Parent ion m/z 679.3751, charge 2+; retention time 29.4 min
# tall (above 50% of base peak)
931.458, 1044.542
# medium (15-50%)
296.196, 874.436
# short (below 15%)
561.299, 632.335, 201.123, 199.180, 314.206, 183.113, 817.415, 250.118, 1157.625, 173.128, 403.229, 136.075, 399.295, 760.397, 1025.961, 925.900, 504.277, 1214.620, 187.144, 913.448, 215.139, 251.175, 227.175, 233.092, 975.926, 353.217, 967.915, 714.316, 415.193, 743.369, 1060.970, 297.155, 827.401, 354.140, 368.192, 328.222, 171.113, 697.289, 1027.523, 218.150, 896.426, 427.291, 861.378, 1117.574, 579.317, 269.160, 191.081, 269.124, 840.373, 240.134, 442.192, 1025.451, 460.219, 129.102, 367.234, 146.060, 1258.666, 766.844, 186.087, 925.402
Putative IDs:
* VTIIGGGQAGTNAAK (0.99)
Modifications: none | Chemical formula: C57H100N18O20 | Calculated monoisotopic mass: 1356.7361 Da | Intensity explained: 82% | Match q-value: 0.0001 | Measured neutral mass: 1356.736 Da
Interpreted peaks:
mz,ion
129.102,y1-H2O
171.113,internal IG
173.128,a2
183.113,b2-H2O
186.087,internal GQ
187.144,internal TI-CO
199.180,internal II-CO
201.123,b2
215.139,internal TI
218.150,y2
227.175,internal II
296.196,b3-H2O
314.206,b3
328.222,internal TII
399.295,a4
403.229,y4
427.291,b4
504.277,y5
561.299,y6
579.317,y13^2
632.335,y7
743.369,y8-NH3
760.397,y8
817.415,y9
874.436,y10
913.448,y11-H2O
931.458,y11
1027.523,y12-NH3
1044.542,y12
1157.625,y13
1258.666,y14

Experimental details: Source organism: Staphylococcus aureus. The study asks how host-mediated stress (acidic pH, neutrophils, murine abscesses) and antibiotic treatment promote antibiotic-tolerant persisters in Staphylococcus aureus. Proteomics of insoluble protein fractions was used to link protein aggregation with dormancy and regrowth. Experimental condition: extract: insoluble protein fraction, trypsin digest. Cleaved with trypsin. The mass spectrometer was Q Exactive.